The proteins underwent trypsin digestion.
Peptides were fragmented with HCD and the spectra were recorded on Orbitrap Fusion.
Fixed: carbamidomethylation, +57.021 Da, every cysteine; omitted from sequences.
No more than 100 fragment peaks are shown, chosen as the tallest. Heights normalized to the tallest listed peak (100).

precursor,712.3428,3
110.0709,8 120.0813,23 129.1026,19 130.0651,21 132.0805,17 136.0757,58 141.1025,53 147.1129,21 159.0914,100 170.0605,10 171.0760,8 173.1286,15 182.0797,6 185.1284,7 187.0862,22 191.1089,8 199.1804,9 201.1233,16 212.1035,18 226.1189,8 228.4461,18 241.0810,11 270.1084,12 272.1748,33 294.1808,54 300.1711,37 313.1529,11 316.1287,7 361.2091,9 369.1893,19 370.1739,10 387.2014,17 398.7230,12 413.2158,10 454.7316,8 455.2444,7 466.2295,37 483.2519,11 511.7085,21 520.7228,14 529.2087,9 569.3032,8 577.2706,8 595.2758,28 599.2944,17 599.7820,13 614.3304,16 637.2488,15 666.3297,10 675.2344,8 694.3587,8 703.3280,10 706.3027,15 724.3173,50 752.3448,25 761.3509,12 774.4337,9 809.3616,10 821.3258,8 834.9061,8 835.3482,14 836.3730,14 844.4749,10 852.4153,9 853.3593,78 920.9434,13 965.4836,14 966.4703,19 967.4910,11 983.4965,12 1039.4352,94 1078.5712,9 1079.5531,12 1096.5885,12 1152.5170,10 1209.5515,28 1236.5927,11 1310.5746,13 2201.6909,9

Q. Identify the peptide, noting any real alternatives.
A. LWSLNPNTGLWEEEGDFK, probability 95%

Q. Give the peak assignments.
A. 120.0813 = immonium F; 129.1026 = y1-H2O; 147.1129 = y1; 159.0914 = immonium W; 173.1286 = internal SL-CO; 201.1233 = internal SL; 212.1035 = internal NP; 272.1748 = a2; 294.1808 = y2; 300.1711 = b2; 313.1529 = internal PNT; 316.1287 = internal WE; 369.1893 = b3-H2O; 370.1739 = internal PNTG; 387.2014 = b3; 466.2295 = y4; 511.7085 = y8-NH3++; 577.2706 = y5-H2O; 595.2758 = y5; 614.3304 = b5; 694.3587 = b6-NH3; 706.3027 = y6-H2O; 724.3173 = y6; 752.3448 = y13-H2O++; 761.3509 = y13++; 809.3616 = y14-H2O++; 835.3482 = y7-H2O; 853.3593 = y7; 965.4836 = b9-H2O; 966.4703 = b9-NH3; 983.4965 = b9; 1039.4352 = y8; 1078.5712 = b10-H2O; 1079.5531 = b10-NH3; 1096.5885 = b10; 1152.5170 = y9; 1209.5515 = y10; 1310.5746 = y11